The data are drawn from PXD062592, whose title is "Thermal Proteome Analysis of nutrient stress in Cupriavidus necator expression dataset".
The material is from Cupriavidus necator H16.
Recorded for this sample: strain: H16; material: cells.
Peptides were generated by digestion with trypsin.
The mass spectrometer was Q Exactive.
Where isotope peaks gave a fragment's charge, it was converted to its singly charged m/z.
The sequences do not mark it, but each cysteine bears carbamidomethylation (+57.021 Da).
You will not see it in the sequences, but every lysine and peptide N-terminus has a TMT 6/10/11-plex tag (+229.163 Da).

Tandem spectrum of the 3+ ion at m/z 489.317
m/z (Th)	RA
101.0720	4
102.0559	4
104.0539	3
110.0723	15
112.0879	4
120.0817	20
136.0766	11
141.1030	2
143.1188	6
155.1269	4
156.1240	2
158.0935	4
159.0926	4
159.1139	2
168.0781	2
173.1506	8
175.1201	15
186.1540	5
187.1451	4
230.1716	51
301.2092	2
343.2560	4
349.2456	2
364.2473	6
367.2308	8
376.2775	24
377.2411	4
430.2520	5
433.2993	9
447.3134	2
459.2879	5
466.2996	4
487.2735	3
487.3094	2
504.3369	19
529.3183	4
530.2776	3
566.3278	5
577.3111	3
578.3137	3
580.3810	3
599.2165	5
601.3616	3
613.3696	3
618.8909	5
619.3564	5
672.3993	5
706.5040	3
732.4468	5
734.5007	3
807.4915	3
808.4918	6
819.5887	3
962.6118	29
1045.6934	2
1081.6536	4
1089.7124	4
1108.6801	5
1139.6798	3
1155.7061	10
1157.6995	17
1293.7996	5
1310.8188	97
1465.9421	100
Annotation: {"y1+": 376.28, "y2+": 433.30, "y3+": 504.34, "y5+": 732.45, "y6+": 1089.71, "b1+": 377.24, "b2+": 734.50, "b4+": 962.61, "y3-NH3+": 487.31, "a1+": 349.25, "a2+": 706.50, "a3+": 819.59, "parent+": 1465.94, "imm(F)": 120.08, "tag ion": 230.17}
Potential peptides: {"FKLDAGK": 0.99}
Elemental formula: C60[13C]12H119N12[15N]3O16; Monoisotopic mass: 1464.9273 Da; Bond coverage: 5 of 6; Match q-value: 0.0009; Protein: Electron transfer flavoprotein-ubiquinone oxidoreductase (fixC, Q0KC07); Position in protein: 210-216; Observed mass: 1464.929 Da; Order not fixed by the main ion series: L3-D4